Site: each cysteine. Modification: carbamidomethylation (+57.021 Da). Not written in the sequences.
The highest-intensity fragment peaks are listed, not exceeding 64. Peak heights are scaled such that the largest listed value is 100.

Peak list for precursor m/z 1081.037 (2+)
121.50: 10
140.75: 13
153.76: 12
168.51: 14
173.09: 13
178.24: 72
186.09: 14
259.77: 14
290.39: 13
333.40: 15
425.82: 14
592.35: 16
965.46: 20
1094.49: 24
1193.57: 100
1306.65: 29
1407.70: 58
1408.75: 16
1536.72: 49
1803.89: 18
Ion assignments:
1193.57,y(10)
1407.70,y(12)
1536.72,y(13)
1306.65,y(11)
1094.49,y(9)
965.46,y(8)
1803.89,y(16)
592.35,y(5)
186.09,int AN
173.09,b(2)
Best match: TANAGPLETIVEDEEFNIAK, probability 90%
Chemical formula: C94H149N23O35
Theoretical neutral mass: 2160.0586 Da
Matched intensity: 64%
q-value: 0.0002
Protein: Vacuolar protein sorting-associated protein 13 (LOC113507727, A0A7E5X254)
Species: Trichoplusia ni
Observed mass: 2160.059 Da
Order taken from the database: T1-A2, N3-A4, G5-L7, D13-E15, F16-K20

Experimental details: The study covers Spodoptera frugiperda and Trichoplusia ni. The sample: strain: High Five; material: cells; extract: tryptic peptides, high pH reversed-phase prefractionated; method: MaxQuant Andromeda peak list, HCD FTMS. The peptides result from digestion with trypsin. Fragments with a clear isotope pattern were recalculated as singly charged ions.